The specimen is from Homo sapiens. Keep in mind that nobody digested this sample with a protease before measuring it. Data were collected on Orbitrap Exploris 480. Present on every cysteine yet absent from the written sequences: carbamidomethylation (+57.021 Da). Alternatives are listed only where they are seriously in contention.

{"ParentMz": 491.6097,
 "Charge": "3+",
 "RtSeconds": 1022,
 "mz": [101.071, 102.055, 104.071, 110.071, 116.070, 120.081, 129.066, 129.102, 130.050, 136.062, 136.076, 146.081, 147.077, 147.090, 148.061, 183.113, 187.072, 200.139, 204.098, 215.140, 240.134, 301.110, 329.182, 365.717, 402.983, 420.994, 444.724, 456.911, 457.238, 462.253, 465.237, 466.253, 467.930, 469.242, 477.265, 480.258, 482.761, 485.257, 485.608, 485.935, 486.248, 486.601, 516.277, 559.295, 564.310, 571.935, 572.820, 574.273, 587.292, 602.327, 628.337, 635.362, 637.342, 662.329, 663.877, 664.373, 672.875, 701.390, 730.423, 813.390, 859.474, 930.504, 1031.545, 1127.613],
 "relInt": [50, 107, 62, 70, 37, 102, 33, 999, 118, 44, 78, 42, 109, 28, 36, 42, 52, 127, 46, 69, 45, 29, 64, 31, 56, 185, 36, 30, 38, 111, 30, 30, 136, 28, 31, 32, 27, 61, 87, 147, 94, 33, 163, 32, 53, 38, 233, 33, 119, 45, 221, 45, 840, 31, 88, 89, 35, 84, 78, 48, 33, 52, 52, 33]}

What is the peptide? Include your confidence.
#1 AKELTAEKRLEGQ, 0.99

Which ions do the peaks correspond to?
imm(Q) (101.071), imm(E) (102.055), y_1-H2O (129.066), y_1-NH3 (130.050), y_1 (147.077), b_2-NH3 (183.113), y_2-NH3 (187.072), b_2 (200.139), y_2 (204.098), internal LT (215.140), b_3 (329.182), y_6^2+ (365.717), y_8-NH3^2+ (457.238), y_12^3+ (467.930), prec-H2O^3+ (485.608), prec-NH3^3+ (485.935), y_9^2+ (516.277), y_10-NH3^2+ (564.310), y_10^2+ (572.820), y_5 (602.327), y_11-H2O^2+ (628.337), b_11^2+ (635.362), y_11^2+ (637.342), b_12^2+ (663.877), b_12^2+ isotope (664.373), y_12^2+ (701.390), y_6 (730.423), y_8 (930.504), y_9 (1031.545), y_10-NH3 (1127.613)